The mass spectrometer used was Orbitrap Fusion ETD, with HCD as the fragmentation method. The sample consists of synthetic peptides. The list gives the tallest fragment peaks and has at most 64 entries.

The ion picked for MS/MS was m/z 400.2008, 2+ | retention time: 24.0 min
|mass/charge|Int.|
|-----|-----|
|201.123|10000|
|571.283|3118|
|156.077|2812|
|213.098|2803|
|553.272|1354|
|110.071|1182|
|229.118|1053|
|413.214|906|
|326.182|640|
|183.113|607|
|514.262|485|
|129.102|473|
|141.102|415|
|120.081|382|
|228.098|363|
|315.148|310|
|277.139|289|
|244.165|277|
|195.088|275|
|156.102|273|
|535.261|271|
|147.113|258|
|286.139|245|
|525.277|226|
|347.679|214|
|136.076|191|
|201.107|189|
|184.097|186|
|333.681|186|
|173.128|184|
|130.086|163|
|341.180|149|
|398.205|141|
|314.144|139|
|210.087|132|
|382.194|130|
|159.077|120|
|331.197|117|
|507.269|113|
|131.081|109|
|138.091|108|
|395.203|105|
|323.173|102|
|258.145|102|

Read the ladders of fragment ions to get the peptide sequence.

With m/z 400.2008 and charge 2+, the precursor has a neutral mass of 798.387 Da.

y ions: C-terminus first, starting mass water plus a proton (19.018):
y1 156.077: +137.059 = H
y2 213.098: +57.021 = G
y3 326.182: +113.084 = L/I
y4 413.214: +87.032 = S
y5 514.262: +101.048 = T
y6 571.283: +57.021 = G
Step from the final y ion to the whole peptide (MH+): 228.11 = a gap consistent with D + L/I, or E + V, or M + P

b ions read from the N-terminal end; the starting point is a proton (1.007):
b2 229.118: +228.111 = a gap consistent with D + L/I, or E + V, or M + P
b3 286.139: +57.021 = G

So far the sequence reads [gap 228.111]GTSLGH, with masses in place of the unread parts. L is written for L/I.

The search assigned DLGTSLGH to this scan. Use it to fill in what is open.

228.111 = DL (calculated 228.111)
Peptide mass: 798.387 Da (calculated).

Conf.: confident, 99%
Peak annotations:
156.077 → y_1
213.098 → y_2
326.182 → y_3
413.214 → y_4
514.262 → y_5
571.283 → y_6
229.118 → b_2
286.139 → b_3
195.088 → y_2-H2O
395.203 → y_4-H2O
553.272 → y_6-H2O
277.139 → y_6-H2O²⁺
333.681 → y_7-H2O²⁺
201.123 → a_2
258.145 → a_3
131.081 → internal GT-CO
159.077 → internal GT
110.071 → imm. H